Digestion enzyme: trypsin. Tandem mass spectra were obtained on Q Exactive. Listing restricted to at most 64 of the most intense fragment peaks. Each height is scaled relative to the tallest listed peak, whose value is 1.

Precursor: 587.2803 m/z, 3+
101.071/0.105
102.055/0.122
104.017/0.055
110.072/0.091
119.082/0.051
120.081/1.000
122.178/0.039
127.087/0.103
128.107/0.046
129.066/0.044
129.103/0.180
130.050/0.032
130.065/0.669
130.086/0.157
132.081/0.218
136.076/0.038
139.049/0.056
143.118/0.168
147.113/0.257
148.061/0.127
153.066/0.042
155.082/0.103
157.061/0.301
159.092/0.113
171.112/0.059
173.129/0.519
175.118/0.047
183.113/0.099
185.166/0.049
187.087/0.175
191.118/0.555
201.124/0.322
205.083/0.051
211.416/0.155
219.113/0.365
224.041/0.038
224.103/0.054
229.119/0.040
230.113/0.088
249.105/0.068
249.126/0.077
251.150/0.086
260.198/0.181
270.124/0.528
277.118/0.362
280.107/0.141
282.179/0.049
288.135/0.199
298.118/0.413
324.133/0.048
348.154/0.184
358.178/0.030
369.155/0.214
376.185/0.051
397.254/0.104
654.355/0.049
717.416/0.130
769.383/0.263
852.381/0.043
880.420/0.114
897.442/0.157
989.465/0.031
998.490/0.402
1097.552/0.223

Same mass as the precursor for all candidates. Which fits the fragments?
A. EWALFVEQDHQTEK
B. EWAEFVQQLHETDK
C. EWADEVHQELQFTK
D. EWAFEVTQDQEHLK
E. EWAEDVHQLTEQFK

EWAFEVTQDQEHLK, choice D. Matched b and y fragment ions: 1 for A, 3 for B, 1 for C, 8 for D and 1 for E.

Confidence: 99%
Ion assignments: 101.071: imm(Q); 102.055: a1; 110.072: imm(H); 120.081: imm(F); 129.103: y1-H2O; 130.086: y1-NH3; 147.113: y1; 159.092: imm(W); 260.198: y2; 288.135: a2; 298.118: b2-H2O; 348.154: internal-AFE; 369.155: b3-H2O; 376.185: y6-H2O++; 397.254: y3; 654.355: y5; 769.383: y6; 880.420: y7-NH3; 897.442: y7; 998.490: y8; 1097.552: y9